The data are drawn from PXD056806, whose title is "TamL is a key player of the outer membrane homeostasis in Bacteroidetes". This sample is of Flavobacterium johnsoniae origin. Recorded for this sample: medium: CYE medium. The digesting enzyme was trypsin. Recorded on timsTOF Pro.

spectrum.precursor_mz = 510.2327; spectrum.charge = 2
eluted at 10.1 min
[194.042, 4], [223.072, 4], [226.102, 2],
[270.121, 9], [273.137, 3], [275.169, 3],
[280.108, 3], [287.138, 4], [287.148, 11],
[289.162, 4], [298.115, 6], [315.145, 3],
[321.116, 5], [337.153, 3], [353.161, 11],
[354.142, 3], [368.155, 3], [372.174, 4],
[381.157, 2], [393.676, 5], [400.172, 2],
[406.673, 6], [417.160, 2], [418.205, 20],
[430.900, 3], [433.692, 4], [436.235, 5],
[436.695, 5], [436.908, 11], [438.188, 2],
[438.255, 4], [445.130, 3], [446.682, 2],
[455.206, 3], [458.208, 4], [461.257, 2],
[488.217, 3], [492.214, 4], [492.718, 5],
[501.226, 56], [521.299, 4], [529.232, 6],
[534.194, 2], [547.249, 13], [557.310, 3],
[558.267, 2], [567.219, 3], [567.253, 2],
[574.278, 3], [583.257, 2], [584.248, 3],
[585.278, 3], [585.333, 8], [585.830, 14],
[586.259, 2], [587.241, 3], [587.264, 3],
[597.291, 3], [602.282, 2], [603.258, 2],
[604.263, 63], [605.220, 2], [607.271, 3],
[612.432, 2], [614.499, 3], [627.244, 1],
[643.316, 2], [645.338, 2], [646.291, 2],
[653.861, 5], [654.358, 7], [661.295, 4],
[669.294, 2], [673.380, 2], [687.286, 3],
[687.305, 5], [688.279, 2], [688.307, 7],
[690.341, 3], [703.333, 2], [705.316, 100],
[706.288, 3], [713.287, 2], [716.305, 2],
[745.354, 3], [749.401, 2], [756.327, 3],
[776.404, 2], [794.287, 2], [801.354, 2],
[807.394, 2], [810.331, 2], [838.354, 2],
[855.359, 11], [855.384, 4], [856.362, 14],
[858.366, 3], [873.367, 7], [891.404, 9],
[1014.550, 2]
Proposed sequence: QWTGEENR
Match confidence: 0.99
PTMs: none
Molecular formula: C42H62N14O16
Calculated monoisotopic mass: 1018.4468 Da
Matched intensity: 52%
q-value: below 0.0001
What each peak is: 289.162 is y2 | 418.205 is y3 | 547.249 is y4 | 604.263 is y5 | 705.316 is y6 | 353.161 is y6 2+ | 891.404 is y7 | 315.145 is b2 | 529.232 is y4-H2O | 586.259 is y5-H2O | 587.241 is y5-NH3 | 687.305 is y6-H2O | 688.279 is y6-NH3 | 298.115 is b2-NH3 | 455.206 is b4-H2O | 584.248 is b5-H2O | 713.287 is b6-H2O | 287.148 is a2 | 501.226 is precursor-H2O 2+ | 417.160 is internal-TGEE